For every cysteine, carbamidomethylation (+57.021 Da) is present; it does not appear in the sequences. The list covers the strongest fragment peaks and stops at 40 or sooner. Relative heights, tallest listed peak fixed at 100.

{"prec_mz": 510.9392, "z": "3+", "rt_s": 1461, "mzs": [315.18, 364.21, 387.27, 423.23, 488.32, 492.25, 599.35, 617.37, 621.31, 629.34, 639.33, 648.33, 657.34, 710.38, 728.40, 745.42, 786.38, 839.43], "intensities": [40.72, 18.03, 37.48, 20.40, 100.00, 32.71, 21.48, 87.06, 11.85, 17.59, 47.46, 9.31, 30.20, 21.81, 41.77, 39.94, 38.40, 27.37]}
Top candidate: ALHTSFEQETLVR
How sure: 0.99
Modifications: none; Elemental formula: C67H107N19O22; Theoretical neutral mass: 1529.7838 Da; Precursor error: +7.8 ppm; Intensity explained: 83%; Measured neutral mass: 1529.796 Da; Stretches of unproven order: A1-T4, S5-F6, L11-R13
Interpreted peaks: 387.27 (y3) | 488.32 (y4) | 617.37 (y5) | 745.42 (y6) | 423.23 (b4) | 657.34 (b6) | 786.38 (b7) | 599.35 (y5-H2O) | 728.40 (y6-NH3) | 364.21 (y6-H2O^2) | 492.25 (b5-H2O) | 639.33 (b6-H2O) | 629.34 (a6)

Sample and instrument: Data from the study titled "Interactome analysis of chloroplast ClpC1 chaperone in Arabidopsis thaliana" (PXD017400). The sample comes from Arabidopsis thaliana. Conditions of this sample: material: rosette leaf, StrepTactin affinity eluate. The digest was prepared with trypsin. Spectrometer: Q Exactive.